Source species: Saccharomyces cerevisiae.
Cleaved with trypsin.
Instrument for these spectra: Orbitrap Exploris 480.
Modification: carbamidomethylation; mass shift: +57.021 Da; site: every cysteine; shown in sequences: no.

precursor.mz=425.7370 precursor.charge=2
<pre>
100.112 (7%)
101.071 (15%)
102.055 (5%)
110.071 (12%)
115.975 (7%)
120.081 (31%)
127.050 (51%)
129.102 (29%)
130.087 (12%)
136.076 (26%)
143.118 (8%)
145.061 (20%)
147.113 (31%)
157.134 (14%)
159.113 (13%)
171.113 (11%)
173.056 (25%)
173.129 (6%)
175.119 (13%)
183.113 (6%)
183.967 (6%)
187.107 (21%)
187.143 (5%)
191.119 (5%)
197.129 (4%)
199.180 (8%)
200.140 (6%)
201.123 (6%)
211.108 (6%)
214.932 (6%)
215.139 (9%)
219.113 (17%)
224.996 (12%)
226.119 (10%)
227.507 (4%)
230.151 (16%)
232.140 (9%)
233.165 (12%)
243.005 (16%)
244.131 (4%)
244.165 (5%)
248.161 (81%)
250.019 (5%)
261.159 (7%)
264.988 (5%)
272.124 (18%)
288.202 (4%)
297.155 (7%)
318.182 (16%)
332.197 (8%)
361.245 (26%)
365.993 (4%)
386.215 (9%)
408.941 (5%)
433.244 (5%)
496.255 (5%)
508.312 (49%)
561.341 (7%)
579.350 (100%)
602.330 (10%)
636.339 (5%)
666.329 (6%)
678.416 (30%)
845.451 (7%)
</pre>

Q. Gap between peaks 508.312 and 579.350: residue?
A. The gap amounts to 71.038; the matching residue is alanine (A) at residue mass 71.037.

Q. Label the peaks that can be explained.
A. 147.113 = y1 +K; 248.161 = y2 +T; 361.245 = y3 +I; 508.312 = y4 +F; 579.350 = y5 +A; 678.416 = y6 +V; 173.056 = b2 +GD; 272.124 = b3 +V; 129.102 = y1-H2O; 130.087 = y1-NH3; 230.151 = y2-H2O; 561.341 = y5-H2O; 145.061 = a2; 244.131 = a3; 143.118 = internal VA-CO; 171.113 = internal VA; 187.143 = internal IT-CO; 191.119 = internal AF-CO; 197.129 = internal IT-H2O; 215.139 = internal IT; 219.113 = internal AF; 233.165 = internal FI-CO; 261.159 = internal FI; 318.182 = internal VAF; 332.197 = internal AFI; 433.244 = internal AFIT; 120.081 = Imm-F

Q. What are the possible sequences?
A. GDVAFITK, 99%

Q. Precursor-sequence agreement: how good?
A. The expected m/z is 425.7371, making the error -0.2 ppm.

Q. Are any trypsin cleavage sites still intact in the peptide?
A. No, none.